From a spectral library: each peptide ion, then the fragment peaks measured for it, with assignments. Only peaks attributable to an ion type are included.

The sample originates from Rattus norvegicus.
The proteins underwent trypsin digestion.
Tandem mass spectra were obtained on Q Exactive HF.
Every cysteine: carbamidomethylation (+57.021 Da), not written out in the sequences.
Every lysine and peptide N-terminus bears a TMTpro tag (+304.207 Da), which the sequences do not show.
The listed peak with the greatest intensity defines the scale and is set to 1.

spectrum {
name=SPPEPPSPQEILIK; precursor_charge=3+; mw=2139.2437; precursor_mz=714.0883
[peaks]
1425.863	0.437 "y10";
1350.686	0.137 "b10";
1332.676	0.078 "b10-H2O";
1144.727	0.175 "y7";
996.533	0.605 "b7";
978.523	0.218 "b7-H2O";
968.539	0.070 "a7";
919.615	0.185 "y5";
909.500	0.128 "b6";
812.448	0.168 "b5";
790.572	0.266 "y4";
677.489	0.787 "y3";
636.299	0.434 "PPSPQE internal";
605.293	0.247 "PPEPPS internal";
564.404	0.967 "y2";
507.257	0.143 "PPSPQ internal";
468.246	0.180 "PQEI internal";
451.320	1.000 "y1";
392.247	0.709 "b1";
355.161	0.578 "PQE internal";
324.156	0.151 "PPE internal";
305.215	0.125 "intact tag";
282.143	0.245 "PPS internal";
226.119	0.343 "PQ internal";
195.113	0.073 "PP internal"
}
Est. probability: 99%